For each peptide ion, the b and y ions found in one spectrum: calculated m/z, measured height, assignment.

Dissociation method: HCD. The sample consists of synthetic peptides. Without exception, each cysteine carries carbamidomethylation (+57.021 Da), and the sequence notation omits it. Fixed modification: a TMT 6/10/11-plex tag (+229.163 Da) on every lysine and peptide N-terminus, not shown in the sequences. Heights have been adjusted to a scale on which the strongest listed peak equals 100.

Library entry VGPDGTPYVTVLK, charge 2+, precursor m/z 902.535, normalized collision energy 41
Mz 329.239; int 64; annotation b1
Mz 376.276; int 74; annotation y1
Mz 386.260; int 37; annotation b2
Mz 489.360; int 56; annotation y2
Mz 588.428; int 27; annotation y3
Mz 598.340; int 100; annotation b4
Mz 655.361; int 21; annotation b5
Mz 689.476; int 37; annotation y4
Mz 756.409; int 47; annotation b6
Mz 788.544; int 16; annotation y5
Mz 951.608; int 5; annotation y6
Mz 1016.525; int 22; annotation b8
Mz 1048.660; int 37; annotation y7
Mz 1115.593; int 10; annotation b9
Mz 1149.708; int 1; annotation y8
Mz 1206.729; int 10; annotation y9
Mz 1216.641; int 7; annotation b10
Mz 1315.710; int 4; annotation b11
Mz 1418.809; int 2; annotation y11
Mz 1428.794; int 1; annotation b12
Mz 1475.831; int 5; annotation y12

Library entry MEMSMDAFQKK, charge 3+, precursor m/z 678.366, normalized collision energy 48
Mz 361.211; int 73; annotation b1
Mz 367.270; int 3; annotation y2(2+)
Mz 376.276; int 65; annotation y1
Mz 431.300; int 2; annotation y3(2+)
Mz 490.253; int 100; annotation b2
Mz 540.352; int 10; annotation y5(2+)
Mz 621.294; int 35; annotation b3
Mz 708.326; int 35; annotation b4
Mz 733.534; int 6; annotation y2
Mz 839.366; int 7; annotation b5
Mz 861.592; int 3; annotation y3
Mz 954.393; int 55; annotation b6
Mz 1025.430; int 11; annotation b7
Mz 1079.698; int 2; annotation y5
Mz 1172.499; int 3; annotation b8
Mz 1300.557; int 2; annotation b9

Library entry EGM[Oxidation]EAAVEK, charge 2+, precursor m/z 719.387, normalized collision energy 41
Mz 359.213; int 65; annotation b1
Mz 376.276; int 100; annotation y1
Mz 416.234; int 34; annotation b2
Mz 505.318; int 83; annotation y2
Mz 563.270; int 4; annotation b3
Mz 604.387; int 52; annotation y3
Mz 675.424; int 60; annotation y4
Mz 692.312; int 13; annotation b4
Mz 746.461; int 54; annotation y5
Mz 763.349; int 12; annotation b5
Mz 834.386; int 14; annotation b6
Mz 875.504; int 35; annotation y6
Mz 933.455; int 4; annotation b7
Mz 1062.497; int 9; annotation b8
Mz 1079.560; int 3; annotation y8

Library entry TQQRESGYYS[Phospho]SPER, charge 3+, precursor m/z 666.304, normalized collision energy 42
Mz 175.119; int 100; annotation y1
Mz 331.218; int 20; annotation b1
Mz 372.222; int 12; annotation b4(2+)
Mz 401.214; int 22; annotation y3
Mz 436.743; int 7; annotation b5(2+)
Mz 459.276; int 24; annotation b2
Mz 480.259; int 6; annotation b6(2+)
Mz 488.246; int 17; annotation y4
Mz 508.770; int 18; annotation b7(2+)
Mz 587.335; int 16; annotation b3
Mz 590.301; int 33; annotation b8(2+)
Mz 671.833; int 10; annotation b9(2+)
Mz 847.375; int 6; annotation b12(2+)

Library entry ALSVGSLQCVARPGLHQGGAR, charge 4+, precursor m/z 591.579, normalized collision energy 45
Mz 175.119; int 58; annotation y1
Mz 246.156; int 2; annotation y2
Mz 301.207; int 45; annotation b1
Mz 303.178; int 3; annotation y3
Mz 313.162; int 7; annotation y6(2+)
Mz 360.199; int 22; annotation y4
Mz 414.291; int 45; annotation b2
Mz 446.741; int 9; annotation y9(2+)
Mz 488.258; int 24; annotation y5
Mz 501.323; int 100; annotation b3
Mz 524.792; int 3; annotation y10(2+)
Mz 560.310; int 22; annotation y11(2+)
Mz 600.392; int 29; annotation b4
Mz 609.844; int 11; annotation y12(2+)
Mz 625.316; int 12; annotation y6
Mz 657.413; int 61; annotation b5
Mz 689.860; int 28; annotation y13(2+)
Mz 738.401; int 4; annotation y7
Mz 744.445; int 43; annotation b6
Mz 753.889; int 16; annotation y14(2+)
Mz 795.422; int 8; annotation y8
Mz 810.431; int 9; annotation y15(2+)
Mz 813.453; int 4; annotation b14(2+)
Mz 857.529; int 4; annotation b7
Mz 882.458; int 8; annotation y17(2+)
Mz 892.475; int 54; annotation y9
Mz 975.508; int 3; annotation y19(2+)
Mz 985.588; int 3; annotation b8

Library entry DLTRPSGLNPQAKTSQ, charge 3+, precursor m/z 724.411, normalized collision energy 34
Mz 147.076; int 100; annotation y1
Mz 234.108; int 10; annotation y2
Mz 335.156; int 5; annotation y3
Mz 345.197; int 62; annotation b1
Mz 358.219; int 32; annotation b4(2+)
Mz 406.745; int 2; annotation b5(2+)
Mz 446.258; int 3; annotation y6(2+)
Mz 450.261; int 6; annotation b6(2+)
Mz 458.281; int 19; annotation b2
Mz 478.772; int 10; annotation b7(2+)
Mz 494.785; int 53; annotation y7(2+)
Mz 535.314; int 14; annotation b8(2+)
Mz 551.806; int 2; annotation y8(2+)
Mz 559.329; int 11; annotation b3
Mz 592.335; int 69; annotation b9(2+)
Mz 608.348; int 2; annotation y9(2+)
Mz 640.862; int 12; annotation b10(2+)
Mz 692.414; int 22; annotation y4
Mz 704.891; int 33; annotation b11(2+)
Mz 715.430; int 8; annotation b4
Mz 728.901; int 3; annotation y12(2+)
Mz 740.409; int 15; annotation b12(2+)
Mz 763.451; int 33; annotation y5
Mz 806.952; int 2; annotation y13(2+)
Mz 857.476; int 6; annotation y14(2+)
Mz 891.510; int 14; annotation y6
Mz 914.018; int 33; annotation y15(2+)
Mz 919.038; int 3; annotation b13(2+)
Mz 956.536; int 2; annotation b7
Mz 988.562; int 44; annotation y7
Mz 1013.078; int 4; annotation b15(2+)
Mz 1069.620; int 5; annotation b8
Mz 1102.605; int 6; annotation y8
Mz 1183.663; int 17; annotation b9
Mz 1456.796; int 4; annotation y12
Mz 1479.812; int 3; annotation b12

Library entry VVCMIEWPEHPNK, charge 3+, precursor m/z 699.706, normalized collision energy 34
Mz 294.189; int 10; annotation y3(2+)
Mz 329.239; int 9; annotation b1
Mz 362.719; int 20; annotation y4(2+)
Mz 376.276; int 14; annotation y1
Mz 428.307; int 6; annotation b2
Mz 475.766; int 27; annotation y6(2+)
Mz 490.319; int 12; annotation y2
Mz 568.806; int 17; annotation y7(2+)
Mz 587.371; int 100; annotation y3
Mz 719.378; int 18; annotation b4
Mz 724.430; int 6; annotation y4
Mz 755.873; int 6; annotation b10(2+)
Mz 832.462; int 15; annotation b5
Mz 853.473; int 5; annotation y5
Mz 884.939; int 2; annotation y12(2+)
Mz 950.526; int 19; annotation y6
Mz 961.505; int 52; annotation b6
Mz 1147.584; int 16; annotation b7
Mz 1373.679; int 8; annotation b9

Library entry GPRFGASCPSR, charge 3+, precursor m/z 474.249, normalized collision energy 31
Mz 175.119; int 68; annotation y1
Mz 180.106; int 5; annotation y3(2+)
Mz 260.121; int 4; annotation y4(2+)
Mz 270.676; int 49; annotation b3(2+)
Mz 287.192; int 13; annotation b1
Mz 303.637; int 6; annotation y5(2+)
Mz 344.211; int 3; annotation b4(2+)
Mz 359.204; int 49; annotation y3
Mz 372.721; int 4; annotation b5(2+)
Mz 408.240; int 7; annotation b6(2+)
Mz 441.200; int 2; annotation y8(2+)
Mz 451.756; int 20; annotation b7(2+)
Mz 519.234; int 24; annotation y4
Mz 531.771; int 100; annotation b8(2+)
Mz 567.777; int 8; annotation y10(2+)
Mz 580.298; int 10; annotation b9(2+)
Mz 606.266; int 48; annotation y5
Mz 623.814; int 82; annotation b10(2+)
Mz 677.304; int 21; annotation y6
Mz 734.325; int 37; annotation y7
Mz 881.393; int 31; annotation y8
Mz 1062.535; int 4; annotation b8

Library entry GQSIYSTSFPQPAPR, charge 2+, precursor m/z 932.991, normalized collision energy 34
Mz 175.119; int 25; annotation y1
Mz 272.172; int 42; annotation y2
Mz 287.192; int 60; annotation b1
Mz 343.209; int 7; annotation y3
Mz 415.250; int 70; annotation b2
Mz 440.262; int 70; annotation y4
Mz 502.282; int 97; annotation b3
Mz 615.366; int 100; annotation b4
Mz 665.373; int 76; annotation y6
Mz 778.430; int 75; annotation b5
Mz 812.441; int 35; annotation y7
Mz 865.462; int 40; annotation b6
Mz 899.473; int 37; annotation y8
Mz 966.509; int 27; annotation b7
Mz 1000.521; int 35; annotation y9
Mz 1053.541; int 47; annotation b8
Mz 1087.553; int 63; annotation y10
Mz 1200.610; int 59; annotation b9
Mz 1250.616; int 100; annotation y11
Mz 1363.700; int 32; annotation y12
Mz 1425.721; int 29; annotation b11
Mz 1450.733; int 35; annotation y13
Mz 1578.791; int 11; annotation y14
Mz 1593.811; int 7; annotation b13

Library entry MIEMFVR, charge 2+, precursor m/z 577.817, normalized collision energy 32
Mz 175.119; int 100; annotation y1
Mz 274.187; int 4; annotation y2
Mz 361.211; int 29; annotation b1
Mz 421.256; int 5; annotation y3
Mz 474.295; int 15; annotation b2
Mz 552.296; int 45; annotation y4
Mz 603.337; int 63; annotation b3
Mz 681.339; int 15; annotation y5
Mz 734.378; int 79; annotation b4
Mz 794.423; int 33; annotation y6
Mz 881.446; int 97; annotation b5
Mz 980.515; int 42; annotation b6

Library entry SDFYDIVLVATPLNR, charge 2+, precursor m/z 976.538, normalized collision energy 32
Mz 175.119; int 20; annotation y1
Mz 289.162; int 3; annotation y2
Mz 317.202; int 15; annotation b1
Mz 432.229; int 75; annotation b2
Mz 499.299; int 28; annotation y4
Mz 579.298; int 22; annotation b3
Mz 600.346; int 15; annotation y5
Mz 671.383; int 33; annotation y6
Mz 742.361; int 17; annotation b4
Mz 770.452; int 24; annotation y7
Mz 857.388; int 100; annotation b5
Mz 883.536; int 33; annotation y8
Mz 970.472; int 37; annotation b6
Mz 982.604; int 29; annotation y9
Mz 1069.540; int 46; annotation b7
Mz 1095.688; int 67; annotation y10
Mz 1182.624; int 36; annotation b8
Mz 1210.715; int 21; annotation y11
Mz 1281.693; int 28; annotation b9
Mz 1352.730; int 16; annotation b10
Mz 1373.779; int 19; annotation y12
Mz 1453.778; int 11; annotation b11
Mz 1520.847; int 37; annotation y13
Mz 1635.874; int 9; annotation y14